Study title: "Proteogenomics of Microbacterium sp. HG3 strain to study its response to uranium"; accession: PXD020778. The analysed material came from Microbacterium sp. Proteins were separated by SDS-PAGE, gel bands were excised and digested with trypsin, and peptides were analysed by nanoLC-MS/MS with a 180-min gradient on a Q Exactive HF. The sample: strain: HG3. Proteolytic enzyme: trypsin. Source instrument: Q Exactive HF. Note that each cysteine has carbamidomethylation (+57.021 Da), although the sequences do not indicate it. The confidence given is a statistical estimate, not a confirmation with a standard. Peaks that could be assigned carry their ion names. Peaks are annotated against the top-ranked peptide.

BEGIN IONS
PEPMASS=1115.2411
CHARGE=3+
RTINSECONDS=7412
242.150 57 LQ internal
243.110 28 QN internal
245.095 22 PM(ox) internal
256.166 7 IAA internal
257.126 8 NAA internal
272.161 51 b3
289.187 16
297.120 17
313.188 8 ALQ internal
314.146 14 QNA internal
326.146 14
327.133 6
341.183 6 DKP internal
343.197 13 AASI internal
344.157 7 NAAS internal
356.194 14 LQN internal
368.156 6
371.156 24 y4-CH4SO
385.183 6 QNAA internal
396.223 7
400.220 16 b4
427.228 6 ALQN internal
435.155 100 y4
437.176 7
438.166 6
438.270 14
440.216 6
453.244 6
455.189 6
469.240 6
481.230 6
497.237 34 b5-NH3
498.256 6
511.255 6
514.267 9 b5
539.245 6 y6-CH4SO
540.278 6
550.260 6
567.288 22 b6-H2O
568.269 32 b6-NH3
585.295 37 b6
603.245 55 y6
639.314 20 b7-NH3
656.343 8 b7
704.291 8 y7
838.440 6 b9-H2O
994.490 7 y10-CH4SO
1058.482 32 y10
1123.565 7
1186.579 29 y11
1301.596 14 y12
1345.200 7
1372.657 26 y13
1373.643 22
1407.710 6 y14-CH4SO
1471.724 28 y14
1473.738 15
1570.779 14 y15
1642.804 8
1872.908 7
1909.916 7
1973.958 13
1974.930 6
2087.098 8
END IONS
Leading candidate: SALQNAASIAALFLTTEAVVADKPEKTPAPM(ox)GD (confidence 90%)
Theoretical neutral mass: 3342.7017 Da | Precursor error: -0.1 ppm | Matched intensity: 76% | Cleavages seen: 14 of 32 | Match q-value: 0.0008 | Measured neutral mass: 3342.701 Da | Termini: one end was not made by the enzyme